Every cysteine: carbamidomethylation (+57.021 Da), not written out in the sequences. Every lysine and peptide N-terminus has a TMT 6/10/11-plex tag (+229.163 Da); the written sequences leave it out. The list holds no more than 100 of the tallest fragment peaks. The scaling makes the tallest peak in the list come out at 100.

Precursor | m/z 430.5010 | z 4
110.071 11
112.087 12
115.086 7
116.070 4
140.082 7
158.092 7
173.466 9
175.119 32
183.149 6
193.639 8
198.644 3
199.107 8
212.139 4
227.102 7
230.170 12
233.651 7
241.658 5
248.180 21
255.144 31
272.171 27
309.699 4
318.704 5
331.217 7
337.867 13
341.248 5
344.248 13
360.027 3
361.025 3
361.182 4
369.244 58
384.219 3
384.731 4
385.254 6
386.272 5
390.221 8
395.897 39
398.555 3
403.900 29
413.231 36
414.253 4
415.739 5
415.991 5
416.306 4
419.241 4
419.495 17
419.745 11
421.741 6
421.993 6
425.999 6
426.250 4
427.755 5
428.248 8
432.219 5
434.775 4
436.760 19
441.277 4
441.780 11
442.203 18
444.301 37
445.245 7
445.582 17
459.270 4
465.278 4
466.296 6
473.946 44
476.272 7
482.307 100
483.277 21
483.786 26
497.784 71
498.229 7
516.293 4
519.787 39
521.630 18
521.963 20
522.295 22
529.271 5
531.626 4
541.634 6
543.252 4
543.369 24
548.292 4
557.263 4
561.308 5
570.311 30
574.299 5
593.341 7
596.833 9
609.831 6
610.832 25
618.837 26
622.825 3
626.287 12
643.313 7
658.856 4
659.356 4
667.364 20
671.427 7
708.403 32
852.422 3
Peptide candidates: {"RPPTSSRPEPLPR": "99%"}
Modified residues: only the fixed ones
Formula: C72[13C]4H128N23[15N]O21
Calculated mass: 1717.9790 Da
Precursor error: -2.4 ppm
Backbone bonds with an ion: 11 of 12
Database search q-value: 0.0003
Protein: non-specific serine/threonine protein kinase (CTHT_0041130, G0SA62)
Location: 26-38
Species: Chaetomium thermophilum
Residues the ladder does not order: P8-E9
Annotation: 175.119 (y1), 272.171 (y2), 385.254 (y3), 482.307 (y4), 241.658 (y4^2+), 708.403 (y6), 476.272 (y8^2+), 519.787 (y9^2+), 570.311 (y10^2+), 618.837 (y11^2+), 667.364 (y12^2+), 445.245 (y12^3+), 386.272 (b1), 193.639 (b1^2+), 384.731 (b5^2+), 428.248 (b6^2+), 337.867 (b7^3+), 413.231 (b9^3+), 445.582 (b10^3+), 483.277 (b11^3+), 158.092 (y1-17), 255.144 (y2-17), 465.278 (y4-17), 593.341 (y5-18), 561.308 (y10-18^2+), 609.831 (y11-18^2+), 466.296 (b2-17), 233.651 (b2-17^2+), 419.241 (b6-18^2+), 497.784 (b7-17^2+), 610.832 (b9-17^2+), 659.356 (b10-17^2+), 425.999 (precursor-18^4+), 199.107 (internal-PT), 227.102 (internal-PE), 432.219 (internal-TSSR), 529.271 (internal-PTSSR), 112.087 (Imm-R-17), 230.170 (intact tag), 426.250 (precursor-18^4+ isotope)

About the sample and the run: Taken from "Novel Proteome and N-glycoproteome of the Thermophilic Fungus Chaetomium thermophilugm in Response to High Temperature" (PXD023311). The sample was obtained from Thermochaetoides thermophila. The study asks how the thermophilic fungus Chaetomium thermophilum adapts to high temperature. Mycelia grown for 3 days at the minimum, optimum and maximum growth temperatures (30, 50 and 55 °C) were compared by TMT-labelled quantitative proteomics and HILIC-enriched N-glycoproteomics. The sample: strain: CGMCC 3.17990; material: mycelium; medium: CCM medium; time: 3 days growth; temperature: 30, 50 and 55 °C mixed in one TMT set; fraction: 17. Proteolysis was carried out with trypsin. Peptides were fragmented with HCD and the spectra were recorded on Q Exactive Plus.